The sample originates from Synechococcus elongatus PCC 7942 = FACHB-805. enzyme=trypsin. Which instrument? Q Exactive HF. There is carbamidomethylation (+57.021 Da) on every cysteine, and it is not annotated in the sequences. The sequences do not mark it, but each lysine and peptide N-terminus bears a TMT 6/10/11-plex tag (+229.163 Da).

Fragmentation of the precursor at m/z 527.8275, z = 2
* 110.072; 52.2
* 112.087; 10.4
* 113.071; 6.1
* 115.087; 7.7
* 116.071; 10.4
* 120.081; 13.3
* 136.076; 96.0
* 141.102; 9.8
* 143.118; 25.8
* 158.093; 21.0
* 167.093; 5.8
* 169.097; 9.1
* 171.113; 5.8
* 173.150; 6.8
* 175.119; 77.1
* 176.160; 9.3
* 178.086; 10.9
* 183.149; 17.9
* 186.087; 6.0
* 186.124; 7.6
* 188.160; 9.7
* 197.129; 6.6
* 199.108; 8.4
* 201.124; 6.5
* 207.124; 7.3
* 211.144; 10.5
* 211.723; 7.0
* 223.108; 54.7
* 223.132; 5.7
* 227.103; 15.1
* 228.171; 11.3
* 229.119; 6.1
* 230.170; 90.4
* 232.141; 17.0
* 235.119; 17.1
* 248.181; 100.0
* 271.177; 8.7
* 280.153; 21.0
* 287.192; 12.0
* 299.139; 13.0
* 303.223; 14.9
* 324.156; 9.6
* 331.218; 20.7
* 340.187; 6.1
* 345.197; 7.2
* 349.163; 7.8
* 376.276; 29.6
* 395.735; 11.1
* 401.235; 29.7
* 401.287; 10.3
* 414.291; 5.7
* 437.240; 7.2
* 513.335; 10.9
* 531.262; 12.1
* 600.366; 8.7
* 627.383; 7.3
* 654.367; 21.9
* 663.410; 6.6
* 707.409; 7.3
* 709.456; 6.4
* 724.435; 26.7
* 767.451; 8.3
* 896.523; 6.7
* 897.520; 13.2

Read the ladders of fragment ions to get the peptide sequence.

The precursor ion at m/z 527.8275 carries charge 2+, so its neutral mass is 1053.640 Da.

y series from the C-terminal end, starting value H2O + H+ (19.018):
y1 175.119: +156.101 = R
y3 401.287: +226.168 = maybe L/I + L/I
y5 627.383: +226.096 = a gap (could be E + P, in either order)
y6 724.435: +97.052 = P
Beyond the last y ion, up to the whole peptide (MH+): 330.21 = T with the terminal +229.16

b series (read from the N-terminus; start 1.007, a proton):
b1 331.218: +330.211 = T with the terminal +229.16
b? 654.367: +323.149 = a gap (could be H + W, in either order)
b? 767.451: +113.084 = L/I
Taking water and the last b ion from MH+ leaves 269.19 = a gap (could be L/I + R, in either order)

Between the cleavages of b 767.451 and y 175.119, by the precursor mass: 113.08 = L/I

These singly charged ions give only part of the sequence: TP<gap 226.096>LLR. Each L may be isoleucine.

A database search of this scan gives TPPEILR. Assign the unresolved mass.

226.096 Da is PE, whose residues add up to 226.095.
Total: 1053.639 Da calculated, 1053.640 Da from the precursor.

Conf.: near certain, 99%
Identified fragments: 112.087 is immonium R-NH3 | 158.093 is y1-NH3+ | 175.119 is y1+ | 230.170 is whole tag | 271.177 is y2-NH3+ | 303.223 is a1+ | 331.218 is b1+ | 401.287 is y3+ | 627.383 is y5+ | 654.367 is b4+ | 707.409 is y6-NH3+ | 724.435 is y6+ | 767.451 is b5+